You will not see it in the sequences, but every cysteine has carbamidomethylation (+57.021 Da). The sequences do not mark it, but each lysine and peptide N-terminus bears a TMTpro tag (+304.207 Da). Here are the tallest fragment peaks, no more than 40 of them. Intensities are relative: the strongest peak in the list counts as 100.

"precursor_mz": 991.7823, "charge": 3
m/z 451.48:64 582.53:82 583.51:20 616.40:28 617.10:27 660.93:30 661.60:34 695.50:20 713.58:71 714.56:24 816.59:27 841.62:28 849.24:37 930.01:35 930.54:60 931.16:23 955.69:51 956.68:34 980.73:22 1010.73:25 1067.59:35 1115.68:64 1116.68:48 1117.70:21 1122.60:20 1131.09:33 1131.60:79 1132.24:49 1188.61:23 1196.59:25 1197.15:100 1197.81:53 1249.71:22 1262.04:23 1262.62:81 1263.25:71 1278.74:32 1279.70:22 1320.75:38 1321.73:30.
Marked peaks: y1 +K (451.48); y2 +M (582.53); y3 +M (713.58); y4 +Q (841.62); y5 +N (955.69); y6 +C (1115.68); y7 +Y (1278.74); b4 (816.59); b9 (1249.71); b10 +A (1320.75); b10²⁺ (660.93); b15²⁺ (930.01); b18²⁺ +CNQ (1131.09); b19²⁺ +M (1196.59); y3-H2O or b11-H2O²⁺ (695.50); b20²⁺ or y20-H2O²⁺ (1262.04); y2 iso1 (583.51); y3 iso1 (714.56); y5 iso1 (956.68); y6 iso1 (1116.68); y7 iso1 (1279.70); b10 iso1 (1321.73)
Putative peptide: QHMDSSTSAASSSNYCNQMMK [very high, 99%]
Modified residues: only the fixed ones
Formula: C107[13C]14H195N31[15N]4O43S4
Precursor neutral mass: 2972.325 Da
Order taken from the database: Q1-D4, S5-A9, S11-N14

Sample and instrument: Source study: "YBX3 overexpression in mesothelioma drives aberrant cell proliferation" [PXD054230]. In terms of species, the sample is from Homo sapiens. Sample conditions: material: cultured cells; extract: OOPS interface (RNA-bound proteins); mixed conditions: mesothelioma patient-derived cell lines 7T, 8T, 13T and healthy primary control cells. Digestion was done with trypsin. The measurements used Orbitrap Fusion Lumos as the mass spectrometer and CID for fragmentation. Fragment tolerance: 0.5 m/z.